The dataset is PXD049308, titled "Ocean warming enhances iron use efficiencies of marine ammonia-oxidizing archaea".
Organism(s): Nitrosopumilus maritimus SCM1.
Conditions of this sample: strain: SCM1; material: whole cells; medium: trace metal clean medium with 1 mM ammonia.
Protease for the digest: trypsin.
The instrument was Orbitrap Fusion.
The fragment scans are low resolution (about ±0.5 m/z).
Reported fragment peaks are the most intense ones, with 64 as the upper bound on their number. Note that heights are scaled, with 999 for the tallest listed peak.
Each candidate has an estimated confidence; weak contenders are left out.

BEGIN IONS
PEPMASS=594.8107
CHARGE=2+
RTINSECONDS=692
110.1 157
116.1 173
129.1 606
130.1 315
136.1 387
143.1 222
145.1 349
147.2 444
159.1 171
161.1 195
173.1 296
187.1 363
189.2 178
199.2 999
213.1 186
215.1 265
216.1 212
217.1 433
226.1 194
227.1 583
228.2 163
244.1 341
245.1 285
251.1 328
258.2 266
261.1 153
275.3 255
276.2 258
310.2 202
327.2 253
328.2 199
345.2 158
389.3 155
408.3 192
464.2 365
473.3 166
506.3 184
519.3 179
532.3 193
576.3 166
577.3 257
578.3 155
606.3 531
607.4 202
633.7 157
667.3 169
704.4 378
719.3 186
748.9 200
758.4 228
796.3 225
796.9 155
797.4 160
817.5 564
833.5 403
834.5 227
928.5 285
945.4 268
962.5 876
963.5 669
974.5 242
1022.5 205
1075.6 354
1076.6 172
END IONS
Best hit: ILENISEDQK, 99%
Mods: none | Backbone bonds with an ion: 8 of 9 | Source protein: Hydroxypyruvate reductase (Nmar_1111, A9A4M9) | Residues: 309-318 | Taxon: Nitrosopumilus maritimus
Annotation: 147.2: y1, 275.3: y2, 519.3: y4, 606.3: y5, 719.3: y6, 833.5: y7, 962.5: y8, 1075.6: y9, 227.1: b2, 129.1: y1-H2O, 258.2: y2-NH3, 945.4: y8-NH3, 199.2: a2, 607.4: y5 M+1, 834.5: y7 M+1, 963.5: y8 M+1, 1076.6: y9 M+1